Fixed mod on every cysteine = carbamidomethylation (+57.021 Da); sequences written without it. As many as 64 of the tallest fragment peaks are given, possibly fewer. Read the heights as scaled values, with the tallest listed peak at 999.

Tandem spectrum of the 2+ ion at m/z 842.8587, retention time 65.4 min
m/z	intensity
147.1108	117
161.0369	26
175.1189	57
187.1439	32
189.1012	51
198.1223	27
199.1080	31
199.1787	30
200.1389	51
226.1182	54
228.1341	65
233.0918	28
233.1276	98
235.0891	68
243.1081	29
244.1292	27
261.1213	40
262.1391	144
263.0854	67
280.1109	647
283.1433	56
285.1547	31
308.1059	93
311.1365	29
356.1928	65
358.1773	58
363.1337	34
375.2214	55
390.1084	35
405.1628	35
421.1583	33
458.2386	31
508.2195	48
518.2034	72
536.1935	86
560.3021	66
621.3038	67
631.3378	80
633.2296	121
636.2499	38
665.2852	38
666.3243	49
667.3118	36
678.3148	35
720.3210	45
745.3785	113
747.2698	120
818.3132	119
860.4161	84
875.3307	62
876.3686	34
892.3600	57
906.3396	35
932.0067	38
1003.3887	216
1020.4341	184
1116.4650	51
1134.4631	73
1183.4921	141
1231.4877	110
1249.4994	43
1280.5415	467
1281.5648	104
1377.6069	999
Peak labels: 147.1108 y1, 262.1391 y2, 375.2214 y3, 560.3021 y5, 631.3378 y6, 745.3785 y7, 860.4161 y8, 1020.4341 y9, 1183.4921 y10, 1280.5415 y11, 1377.6069 y12, 308.1059 b2, 405.1628 b3, 665.2852 b5, 244.1292 y2-H2O, 280.1109 a2, 233.1276 PY-CO internal, 243.1081 NAG internal, 261.1213 PY internal, 358.1773 PPY internal, 390.1084 CDN internal, 518.2034 PPYC internal, 633.2296 PPYCD internal, 747.2698 PPYCDN internal
Candidates:
1. CFPPYCDNAGQLDK (0.99)
Mods: only the fixed ones
Elemental formula: C72H105N19O24S2
Calculated monoisotopic mass: 1683.7021 Da
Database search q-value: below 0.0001
From protein: Uncharacterized protein (g.37650, A0A1B6GP07)
Residues: 19-32
Order not shown by the fragments: C1-F2, G10-Q11

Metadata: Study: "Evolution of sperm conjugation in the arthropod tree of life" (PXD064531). The study traces how sperm conjugation evolved across arthropods and uses comparative proteomics of spermatostyles (sperm conjugate structures) from true bugs to test for molecular convergence with beetles. Spermatostyles pooled from several males were prepared in two replicate samples per species, each split into four gel slices. Recorded for this sample: organism: Cuerna striata; material: spermatostyles (pooled from several males); extract: SDS-PAGE gel slice, in-gel tryptic digest; fraction: gel slice 2. Proteolysis was carried out with trypsin. The mass spectrometer was Orbitrap Fusion Lumos.